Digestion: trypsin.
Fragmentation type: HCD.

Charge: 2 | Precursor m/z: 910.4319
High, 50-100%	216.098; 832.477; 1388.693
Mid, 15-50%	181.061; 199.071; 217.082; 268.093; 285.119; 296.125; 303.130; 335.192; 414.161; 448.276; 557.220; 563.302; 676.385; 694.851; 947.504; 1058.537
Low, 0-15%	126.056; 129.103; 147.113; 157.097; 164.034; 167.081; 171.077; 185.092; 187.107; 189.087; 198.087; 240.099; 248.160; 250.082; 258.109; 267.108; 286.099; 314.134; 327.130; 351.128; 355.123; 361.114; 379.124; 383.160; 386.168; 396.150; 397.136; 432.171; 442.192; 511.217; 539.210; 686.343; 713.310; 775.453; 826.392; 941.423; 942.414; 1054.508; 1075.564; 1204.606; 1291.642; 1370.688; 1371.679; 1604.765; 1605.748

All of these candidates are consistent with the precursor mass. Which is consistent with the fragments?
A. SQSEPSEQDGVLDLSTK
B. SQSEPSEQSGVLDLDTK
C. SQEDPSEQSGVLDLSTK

Option A: SQSEPSEQDGVLDLSTK. Totals of matched b and y ions: 18 for A, 12 for B and 11 for C.

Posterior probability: 99%
Labelled peaks:
129.103  y1-H2O
147.113  y1
157.097  internal GV
167.081  internal PS-H2O
171.077  internal ST-H2O
185.092  internal PS
189.087  internal ST
198.087  b2-H2O
199.071  b2-NH3
216.098  b2
217.082  internal SE
240.099  internal EQ-H2O
248.160  y2
258.109  internal EQ
285.119  b3-H2O
296.125  internal SEP-H2O
303.130  b3
314.134  internal SEP
335.192  y3
414.161  b4-H2O
432.171  b4
442.192  internal QSEP
448.276  y4
511.217  b5-H2O
557.220  internal PSEQD
563.302  y5
676.385  y6
694.851  y13++
775.453  y7
832.477  y8
947.504  y9
1058.537  y10-NH3
1075.564  y10
1204.606  y11
1291.642  y12
1370.688  y13-H2O
1371.679  y13-H2O iso1
1388.693  y13
1604.765  y15